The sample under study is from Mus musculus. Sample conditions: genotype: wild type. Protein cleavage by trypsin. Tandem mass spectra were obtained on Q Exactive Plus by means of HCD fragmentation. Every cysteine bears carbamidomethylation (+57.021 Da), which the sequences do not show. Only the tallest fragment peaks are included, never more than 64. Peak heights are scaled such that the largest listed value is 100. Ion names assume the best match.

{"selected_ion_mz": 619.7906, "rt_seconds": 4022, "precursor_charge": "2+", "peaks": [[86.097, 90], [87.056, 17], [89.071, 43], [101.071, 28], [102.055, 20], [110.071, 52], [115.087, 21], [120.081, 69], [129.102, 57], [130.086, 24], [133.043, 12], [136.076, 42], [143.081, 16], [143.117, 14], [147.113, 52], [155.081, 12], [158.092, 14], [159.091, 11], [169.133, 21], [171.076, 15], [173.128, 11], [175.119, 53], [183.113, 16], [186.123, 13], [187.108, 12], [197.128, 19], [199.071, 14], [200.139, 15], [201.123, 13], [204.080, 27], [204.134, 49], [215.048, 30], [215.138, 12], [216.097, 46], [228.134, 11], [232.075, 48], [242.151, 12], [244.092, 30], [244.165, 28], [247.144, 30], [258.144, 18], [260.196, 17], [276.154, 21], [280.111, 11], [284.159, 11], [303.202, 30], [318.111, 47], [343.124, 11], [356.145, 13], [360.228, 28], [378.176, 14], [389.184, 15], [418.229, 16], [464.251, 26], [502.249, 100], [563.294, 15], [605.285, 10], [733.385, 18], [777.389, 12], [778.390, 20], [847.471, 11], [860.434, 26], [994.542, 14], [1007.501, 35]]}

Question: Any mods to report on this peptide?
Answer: Nope.

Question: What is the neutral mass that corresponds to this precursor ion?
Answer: Applying (m/z − 1.00728) × 2 yields 1237.567 Da.

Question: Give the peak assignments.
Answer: y1 (147.11), y2 (276.15), y4 (502.25), y8 (860.43), y9 (1007.50), b2 (232.08), y1-H2O (129.10), y1-NH3 (130.09), y2-H2O (258.14), a2 (204.08), int. PEE (356.15), immonium L/I (86.10), immonium E (102.06), immonium F (120.08), immonium C(cam) (133.04)

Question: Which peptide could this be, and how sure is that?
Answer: ACFGTSLPEEK
Match confidence: firm, 99%

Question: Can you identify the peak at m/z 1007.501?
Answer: That's y9 at m/z 1007.501, in other words the last 9 residues (FGTSLPEEK), charge 1+.

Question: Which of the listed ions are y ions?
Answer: y1, y2, y4, y8 and y9.

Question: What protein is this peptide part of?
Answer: Succinate dehydrogenase assembly factor 3, mitochondrial (Sdhaf3, Q8BQU3), residues 79 to 89.